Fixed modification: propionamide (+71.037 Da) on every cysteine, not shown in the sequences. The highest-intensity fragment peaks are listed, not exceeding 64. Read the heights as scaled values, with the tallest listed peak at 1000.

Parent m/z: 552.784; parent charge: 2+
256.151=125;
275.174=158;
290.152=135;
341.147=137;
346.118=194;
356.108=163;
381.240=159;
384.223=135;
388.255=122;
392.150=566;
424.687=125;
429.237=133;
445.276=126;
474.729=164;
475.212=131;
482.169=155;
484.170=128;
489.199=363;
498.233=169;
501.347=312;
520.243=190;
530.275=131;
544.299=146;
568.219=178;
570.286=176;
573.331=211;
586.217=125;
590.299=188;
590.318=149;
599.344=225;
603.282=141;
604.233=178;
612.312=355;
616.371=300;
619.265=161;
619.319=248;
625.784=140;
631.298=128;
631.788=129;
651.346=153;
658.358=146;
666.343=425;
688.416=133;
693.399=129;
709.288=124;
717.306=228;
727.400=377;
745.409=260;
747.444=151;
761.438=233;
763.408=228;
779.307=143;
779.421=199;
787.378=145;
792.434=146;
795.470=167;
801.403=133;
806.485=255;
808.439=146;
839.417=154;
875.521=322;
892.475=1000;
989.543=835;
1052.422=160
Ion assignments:
y2: 275.174
y3: 388.255
y4: 501.347
y5: 616.371
y6: 745.409
y7: 892.475
y8: 989.543
b4: 489.199
b5: 604.233
b6: 717.306
y5-NH3: 599.344
y6-H2O: 727.400
b5-H2O: 586.217
internal FED: 392.150
First choice: DPFEDLLQK
Conf.: 99%
Modified residues: none | Chemical formula: C50H77N11O17 | Calculated monoisotopic mass: 1103.5499 Da | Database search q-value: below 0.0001 | Stretches of unproven order: Q8-K9

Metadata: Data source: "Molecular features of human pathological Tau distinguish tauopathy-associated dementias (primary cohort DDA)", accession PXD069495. The sample was sourced from Homo sapiens. Recorded for this sample: material: cerebral cortex; clinical group: Alzheimer disease; extract: sarkosyl-insoluble fraction. Proteolysis: trypsin. The data come from timsTOF Pro.